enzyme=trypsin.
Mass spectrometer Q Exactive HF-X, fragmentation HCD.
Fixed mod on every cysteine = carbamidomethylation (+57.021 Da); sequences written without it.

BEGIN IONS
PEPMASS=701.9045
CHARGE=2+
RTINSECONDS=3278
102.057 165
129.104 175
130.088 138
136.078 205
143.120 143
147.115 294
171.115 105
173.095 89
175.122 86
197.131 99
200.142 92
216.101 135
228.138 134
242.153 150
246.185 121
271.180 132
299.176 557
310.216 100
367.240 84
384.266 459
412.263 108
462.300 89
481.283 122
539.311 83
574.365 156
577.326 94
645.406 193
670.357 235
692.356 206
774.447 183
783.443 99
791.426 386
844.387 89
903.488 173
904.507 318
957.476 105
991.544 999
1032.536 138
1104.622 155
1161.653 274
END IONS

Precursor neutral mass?
Applying (m/z − 1.00728) × 2 yields 1401.794 Da.

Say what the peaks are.
y9: 991.544
b4: 299.176
a5: 384.266
y7: 791.426
y8: 904.507
y1: 147.115
y11: 1161.653
y6: 692.356
y1-18: 129.104
y10: 1104.622
b3: 242.153
internal-GL-28: 143.120
y1-17: 130.088
internal-GLG: 228.138
a4: 271.180
b6-18: 481.283
b5: 412.263
internal-GL: 171.115
y5: 577.326
y4: 462.300

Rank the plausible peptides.
AGLGISLVDDTTIK
Confidence: 99%

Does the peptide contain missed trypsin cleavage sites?
Zero missed sites.

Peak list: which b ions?
b3, b4 and b5.